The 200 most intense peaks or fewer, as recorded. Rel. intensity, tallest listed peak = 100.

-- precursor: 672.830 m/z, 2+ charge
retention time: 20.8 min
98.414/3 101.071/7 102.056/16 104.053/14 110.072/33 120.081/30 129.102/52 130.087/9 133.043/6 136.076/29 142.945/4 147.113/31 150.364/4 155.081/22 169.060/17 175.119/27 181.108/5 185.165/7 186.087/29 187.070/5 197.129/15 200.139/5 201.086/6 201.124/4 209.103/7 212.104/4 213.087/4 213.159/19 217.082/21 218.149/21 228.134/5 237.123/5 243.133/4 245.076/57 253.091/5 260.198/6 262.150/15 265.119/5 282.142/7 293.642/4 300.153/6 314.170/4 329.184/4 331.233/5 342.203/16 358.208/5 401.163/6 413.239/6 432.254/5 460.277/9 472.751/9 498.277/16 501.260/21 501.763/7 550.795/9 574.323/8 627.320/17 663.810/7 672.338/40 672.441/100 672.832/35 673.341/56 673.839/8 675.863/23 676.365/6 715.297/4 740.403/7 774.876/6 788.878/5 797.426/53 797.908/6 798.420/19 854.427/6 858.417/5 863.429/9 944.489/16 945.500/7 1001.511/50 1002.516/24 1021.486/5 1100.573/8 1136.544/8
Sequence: DEVGFGLEHVSR
Chance of being right: 0.99
PTMs: none
Chemical formula: C58H89N17O20
Intensity explained: 41%
Organism: Homo sapiens
Measured neutral mass: 1343.645 Da
Residues whose order the peaks leave open: D1-E2, H9-V10
Peak assignments: 245.076 (b2+) | 797.426 (y7+) | 1001.511 (y9+) | 672.832 (p++) | 110.072 (Imm-H) | 120.081 (Imm-F) | 175.119 (y1+) | 1002.516 (y9+ isotope) | 501.260 (y9++) | 217.082 (a2+) | 627.320 (y5+) | 102.056 (Imm-E) | 498.277 (y4+) | 944.489 (y8+) | 262.150 (y2+) | 550.795 (y10++) | 472.751 (y8++) | 1100.573 (y10+) | 740.403 (y6+) | 282.142 (internal GLE-H2O) | 945.500 (y8+ isotope) | 501.763 (y9++ isotope) | 401.163 (b4+) | 300.153 (internal GLE) | 243.133 (internal LE)

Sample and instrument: The sample was obtained from Homo sapiens. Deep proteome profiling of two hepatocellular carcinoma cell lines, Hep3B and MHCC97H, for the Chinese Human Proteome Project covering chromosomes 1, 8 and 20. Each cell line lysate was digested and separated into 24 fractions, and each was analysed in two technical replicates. Sample details: run type: fraction series; strain: Hep3B; material: cells; health: hepatocellular carcinoma; method: Q Exactive, data-dependent LC-MS/MS; fraction: fraction 24. Fragmentation | HCD.